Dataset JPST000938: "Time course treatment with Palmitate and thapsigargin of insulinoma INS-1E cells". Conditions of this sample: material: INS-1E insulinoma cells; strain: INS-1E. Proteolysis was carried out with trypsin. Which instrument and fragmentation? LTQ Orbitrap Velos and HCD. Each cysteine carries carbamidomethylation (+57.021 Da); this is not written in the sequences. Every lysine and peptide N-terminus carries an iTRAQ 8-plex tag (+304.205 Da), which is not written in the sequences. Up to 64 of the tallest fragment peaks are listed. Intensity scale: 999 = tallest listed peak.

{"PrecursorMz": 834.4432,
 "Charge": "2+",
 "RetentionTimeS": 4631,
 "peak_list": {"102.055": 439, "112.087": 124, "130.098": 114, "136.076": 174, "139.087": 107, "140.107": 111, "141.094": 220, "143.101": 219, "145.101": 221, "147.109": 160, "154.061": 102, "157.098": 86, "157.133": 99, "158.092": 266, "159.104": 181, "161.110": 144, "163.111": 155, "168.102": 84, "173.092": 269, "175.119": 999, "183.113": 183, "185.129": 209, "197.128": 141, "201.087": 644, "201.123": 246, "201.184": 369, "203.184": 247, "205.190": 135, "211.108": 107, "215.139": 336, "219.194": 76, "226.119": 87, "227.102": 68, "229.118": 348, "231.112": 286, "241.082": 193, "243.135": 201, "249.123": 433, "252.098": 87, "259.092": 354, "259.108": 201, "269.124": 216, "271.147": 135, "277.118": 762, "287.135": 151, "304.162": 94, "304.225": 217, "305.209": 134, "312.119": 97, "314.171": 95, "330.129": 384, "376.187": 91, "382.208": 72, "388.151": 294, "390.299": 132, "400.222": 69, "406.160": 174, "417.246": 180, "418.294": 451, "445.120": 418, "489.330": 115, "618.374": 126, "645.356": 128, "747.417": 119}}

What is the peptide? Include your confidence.
1) IAEEFEVELER (secure)

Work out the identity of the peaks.
102.055 is E immonium | 112.087 is R-NH3 immonium | 158.092 is y1-NH3 | 175.119 is y1 | 287.135 is y2-NH3 | 304.162 is y2 | 305.209 is intact tag | 312.119 is int. AEE-H2O | 314.171 is y5-H2O++ | 330.129 is int. AEE | 376.187 is int. FEV | 388.151 is int. EEF-H2O | 390.299 is a1 | 400.222 is y3-NH3 | 406.160 is int. EEF | 417.246 is y3 | 418.294 is b1 | 489.330 is b2 | 618.374 is b3 | 645.356 is y5 | 747.417 is b4